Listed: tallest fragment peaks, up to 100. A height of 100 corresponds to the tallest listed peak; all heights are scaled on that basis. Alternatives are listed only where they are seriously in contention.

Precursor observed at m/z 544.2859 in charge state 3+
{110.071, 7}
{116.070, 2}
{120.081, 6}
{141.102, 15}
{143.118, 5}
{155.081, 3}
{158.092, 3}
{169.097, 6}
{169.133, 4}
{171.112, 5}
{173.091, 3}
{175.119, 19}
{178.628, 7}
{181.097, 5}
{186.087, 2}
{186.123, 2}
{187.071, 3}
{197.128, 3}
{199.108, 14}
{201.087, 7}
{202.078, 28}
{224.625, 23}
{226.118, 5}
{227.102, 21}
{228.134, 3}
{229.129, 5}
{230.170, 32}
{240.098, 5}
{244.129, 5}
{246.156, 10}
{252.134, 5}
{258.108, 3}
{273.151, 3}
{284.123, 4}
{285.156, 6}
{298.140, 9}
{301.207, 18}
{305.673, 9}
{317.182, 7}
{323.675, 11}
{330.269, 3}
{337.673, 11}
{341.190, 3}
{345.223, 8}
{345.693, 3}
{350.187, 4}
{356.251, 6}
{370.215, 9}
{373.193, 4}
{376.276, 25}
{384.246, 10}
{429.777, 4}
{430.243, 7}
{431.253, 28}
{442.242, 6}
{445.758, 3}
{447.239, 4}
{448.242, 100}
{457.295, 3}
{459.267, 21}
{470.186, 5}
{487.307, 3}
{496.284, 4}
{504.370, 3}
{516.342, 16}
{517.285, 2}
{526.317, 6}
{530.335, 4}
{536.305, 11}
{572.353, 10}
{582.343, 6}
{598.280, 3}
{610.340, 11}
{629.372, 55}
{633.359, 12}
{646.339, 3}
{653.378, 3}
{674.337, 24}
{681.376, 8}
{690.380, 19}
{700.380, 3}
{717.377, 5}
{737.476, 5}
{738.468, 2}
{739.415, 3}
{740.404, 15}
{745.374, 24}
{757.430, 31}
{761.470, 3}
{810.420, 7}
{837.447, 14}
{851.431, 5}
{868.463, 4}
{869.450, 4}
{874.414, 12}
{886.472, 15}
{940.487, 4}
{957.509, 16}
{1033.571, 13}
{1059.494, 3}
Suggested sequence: [TMT6plex]-AM[Oxidation]PEAEQGLNVAR
Match confidence: 0.99
Chemical formula: C65[13C]4H116N19[15N]O23S
Monoisotopic mass: 1629.8347 Da
Error: +0.7 ppm
Explained intensity: 57%
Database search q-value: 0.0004
Termini: one end was not made by the enzyme
Order taken from the database: P3-E4
Assigned peaks:
- 448.24: b2
- 629.37: y6
- 230.17: tag ion
- 757.43: y7
- 674.34: b4
- 745.37: b5
- 227.10: int(PE)
- 459.27: y4
- 175.12: y1
- 301.21: b1
- 957.51: y9
- 886.47: y8
- 740.40: y7-NH3
- 199.11: int(PE-CO)
- 874.41: b6
- 610.34: b4-CH4SO
- 384.25: b2-CH4SO
- 572.35: y5
- 246.16: y2
- 298.14: int(PEA)
- 681.38: b5-CH4SO
- 345.22: y3
- 201.09: int(EA)
- 810.42: b6-CH4SO
- 285.16: int(GLN)
- 442.24: y4-NH3
- 240.10: int(EQ-H2O)
- 717.38: a5
- 143.12: int(GL-CO)
- 229.13: y2-NH3
- 171.11: int(GL)
- 868.46: y8-H2O
- 940.49: y9-NH3
- 869.45: y8-NH3
- 228.13: int(LN)
- 173.09: int(EA-CO)
- 646.34: a4
- 1059.49: b8
- 158.09: y1-NH3
- 258.11: int(EQ)
- 186.09: int(QG)

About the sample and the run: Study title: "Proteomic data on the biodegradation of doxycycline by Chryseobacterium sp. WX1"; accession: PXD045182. The sample is from Chryseobacterium sp. P567. Protein digestion was performed with trypsin. Peptides were fragmented with HCD and the spectra were recorded on Orbitrap Exploris 480.